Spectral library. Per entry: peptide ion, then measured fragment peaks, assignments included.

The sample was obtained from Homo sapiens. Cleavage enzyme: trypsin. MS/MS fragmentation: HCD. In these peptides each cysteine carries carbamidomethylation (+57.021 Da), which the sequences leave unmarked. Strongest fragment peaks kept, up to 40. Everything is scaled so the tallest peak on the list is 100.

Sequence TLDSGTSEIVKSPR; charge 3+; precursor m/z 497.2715
1. mz:101.072 int:11
2. mz:104.054 int:7
3. mz:110.072 int:17
4. mz:120.082 int:13
5. mz:129.103 int:6
6. mz:130.087 int:5
7. mz:136.077 int:9
8. mz:137.117 int:7
9. mz:173.130 int:5
10. mz:187.146 int:100 a2
11. mz:201.125 int:5
12. mz:215.141 int:20 b2
13. mz:251.153 int:5
14. mz:272.173 int:7 y2
15. mz:296.109 int:5
16. mz:330.170 int:6 b3
17. mz:359.206 int:13 y3
18. mz:397.210 int:6
19. mz:412.268 int:6
20. mz:458.271 int:6 y8^2+
21. mz:462.234 int:5
22. mz:487.230 int:5
23. mz:487.301 int:13 y4
24. mz:487.729 int:5
25. mz:499.287 int:7
26. mz:537.305 int:9 y10^2+
27. mz:541.312 int:5
28. mz:544.279 int:5
29. mz:580.822 int:20 y11^2+
30. mz:586.372 int:17 y5
31. mz:622.393 int:8
32. mz:629.331 int:10 y12-H2O^2+
33. mz:638.336 int:47 y12^2+
34. mz:678.315 int:5
35. mz:699.457 int:12 y6
36. mz:701.324 int:5
37. mz:762.349 int:5
38. mz:828.497 int:7 y7
39. mz:857.448 int:5
40. mz:915.531 int:14 y8
Probability correct: 99%

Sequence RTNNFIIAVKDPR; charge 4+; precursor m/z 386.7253
1. mz:112.088 int:2 immonium R-NH3
2. mz:120.082 int:28 immonium F
3. mz:129.103 int:7
4. mz:175.120 int:12 y1
5. mz:185.129 int:4 int IA
6. mz:199.181 int:4 int II-CO
7. mz:226.119 int:2
8. mz:227.176 int:4 int II
9. mz:228.171 int:3 int VK
10. mz:233.166 int:3
11. mz:244.130 int:3 int KD
12. mz:254.162 int:2 y2-H2O
13. mz:255.146 int:4 y2-NH3
14. mz:258.157 int:6 b2
15. mz:272.124 int:3
16. mz:272.173 int:100 y2
17. mz:286.136 int:6
18. mz:298.213 int:3 int IIA
19. mz:300.132 int:2
20. mz:302.986 int:4
21. mz:314.115 int:3
22. mz:342.678 int:4
23. mz:343.203 int:6 y6^2+
24. mz:344.997 int:27
25. mz:351.191 int:7
26. mz:372.201 int:16 b3
27. mz:414.236 int:9 int AVKD
28. mz:458.249 int:8 a4
29. mz:469.218 int:7 b4-NH3
30. mz:486.244 int:32 b4
31. mz:509.312 int:3
32. mz:527.321 int:17
33. mz:605.318 int:3 a5
34. mz:614.365 int:2 y5
35. mz:616.286 int:6 b5-NH3
36. mz:633.313 int:7 b5
37. mz:640.406 int:8
38. mz:685.403 int:6 y6
39. mz:701.377 int:2
40. mz:729.370 int:2 b6-NH3
Probability correct: 99%

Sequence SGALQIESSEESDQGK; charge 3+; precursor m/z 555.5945
1. mz:101.072 int:17 immonium Q
2. mz:102.056 int:100 immonium E
3. mz:129.103 int:21 y1-H2O
4. mz:130.050 int:15
5. mz:136.076 int:37
6. mz:145.061 int:33 b2
7. mz:147.113 int:19 y1
8. mz:171.077 int:20
9. mz:175.119 int:18
10. mz:181.061 int:18
11. mz:199.072 int:33 int ES-H2O
12. mz:204.135 int:32 y2
13. mz:216.098 int:65 b3
14. mz:217.082 int:62 int ES
15. mz:242.150 int:36 int LQ
16. mz:243.134 int:18 int IE
17. mz:245.077 int:21
18. mz:262.152 int:31
19. mz:301.188 int:18 a4
20. mz:315.166 int:32 y3-NH3
21. mz:329.183 int:36 b4
22. mz:332.193 int:30 y3
23. mz:376.194 int:19
24. mz:387.162 int:15
25. mz:440.217 int:25 b5-NH3
26. mz:447.221 int:20 y4
27. mz:457.242 int:40 b5
28. mz:505.238 int:39
29. mz:534.253 int:65 y5
30. mz:570.327 int:24 b6
31. mz:604.307 int:17
32. mz:631.281 int:17
33. mz:645.284 int:17 y6-H2O
34. mz:663.295 int:65 y6
35. mz:719.331 int:31
36. mz:792.338 int:25 y7
37. mz:864.431 int:25
38. mz:879.370 int:20 y8
39. mz:905.398 int:16
40. mz:966.403 int:38 y9
Probability correct: 99%